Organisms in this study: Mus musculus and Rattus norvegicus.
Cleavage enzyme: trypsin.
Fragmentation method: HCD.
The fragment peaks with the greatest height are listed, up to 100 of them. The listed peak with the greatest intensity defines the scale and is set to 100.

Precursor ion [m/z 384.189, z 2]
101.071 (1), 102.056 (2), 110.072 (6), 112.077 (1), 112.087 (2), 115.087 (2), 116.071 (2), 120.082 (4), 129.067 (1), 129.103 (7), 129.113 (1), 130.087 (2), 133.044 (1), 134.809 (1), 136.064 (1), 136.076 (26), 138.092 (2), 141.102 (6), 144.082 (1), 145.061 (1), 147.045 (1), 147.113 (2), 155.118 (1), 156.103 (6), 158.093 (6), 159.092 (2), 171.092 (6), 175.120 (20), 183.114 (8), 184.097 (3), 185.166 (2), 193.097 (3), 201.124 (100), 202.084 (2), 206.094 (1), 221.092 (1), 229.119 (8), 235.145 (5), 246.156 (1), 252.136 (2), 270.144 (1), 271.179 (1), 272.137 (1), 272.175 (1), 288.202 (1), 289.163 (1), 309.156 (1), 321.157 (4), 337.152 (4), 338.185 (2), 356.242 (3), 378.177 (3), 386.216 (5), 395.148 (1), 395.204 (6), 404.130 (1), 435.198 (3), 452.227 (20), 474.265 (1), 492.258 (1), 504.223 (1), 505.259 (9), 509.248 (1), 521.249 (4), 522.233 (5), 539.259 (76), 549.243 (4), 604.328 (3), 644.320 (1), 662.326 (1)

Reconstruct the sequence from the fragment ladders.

Precursor (2+) at m/z 384.189: neutral mass 766.363 Da.

y ladder, starting at 19.018 for water plus a proton, read from the C-terminus:
y1 175.120: +156.102 = R
y2 338.185: +163.065 = Y
y3 395.204: +57.019 = G
y4 452.227: +57.023 = G
y5 539.259: +87.032 = S
Delta mass, final y ion to intact peptide (MH+): 228.11 = a mass that would fit D + L/I, or E + V, or M + P

What the steps support is [228.11]SGGYR; they leave the rest open.

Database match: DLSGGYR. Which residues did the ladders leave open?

DL accounts for the 228.11 gap (calc. 228.111).
Whole peptide: calculated 766.361 Da, measured 766.363.

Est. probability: 0.99
Explained peaks:
201.124 a2
539.259 y5
136.076 imm. Y
175.120 y1
452.227 y4
229.119 b2
395.204 y3
158.093 y1-17
522.233 y5-17
521.249 y5-18
321.157 y2-17
435.198 y4-17
378.177 y3-17
193.097 GY-28 internal
112.087 imm. R-17
338.185 y2
202.084 SGG internal
145.061 SG internal
221.092 GY internal
129.113 imm. R